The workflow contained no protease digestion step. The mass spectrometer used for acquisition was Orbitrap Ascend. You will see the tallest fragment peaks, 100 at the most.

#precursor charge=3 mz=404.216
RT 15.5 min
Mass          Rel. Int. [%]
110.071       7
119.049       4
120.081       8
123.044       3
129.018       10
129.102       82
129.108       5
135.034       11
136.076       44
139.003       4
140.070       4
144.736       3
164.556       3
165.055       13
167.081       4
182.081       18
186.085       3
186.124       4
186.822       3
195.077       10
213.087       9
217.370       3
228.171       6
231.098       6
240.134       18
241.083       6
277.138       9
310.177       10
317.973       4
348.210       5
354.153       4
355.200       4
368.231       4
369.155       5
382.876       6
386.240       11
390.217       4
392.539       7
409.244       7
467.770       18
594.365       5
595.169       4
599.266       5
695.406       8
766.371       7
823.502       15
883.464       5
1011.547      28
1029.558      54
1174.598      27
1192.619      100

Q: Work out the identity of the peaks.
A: y1 (182.081) | y2 (310.177) | y3 (409.244) | y5 (594.365) | y6 (695.406) | y6²⁺ (348.210) | y7 (823.502) | b9 (1029.558) | y8-H2O²⁺ (467.770) | b2-H2O (241.083) | b5-H2O (599.266) | b8-H2O (883.464) | b9-H2O (1011.547) | a2 (231.098) | int TGKV (386.240) | immonium Y (136.076)

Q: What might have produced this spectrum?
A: {"EEEKTGKVKY": 0.99}

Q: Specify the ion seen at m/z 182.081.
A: The peak at m/z 182.081 is assigned to y1, which represents the last residue (Y), charge 1+.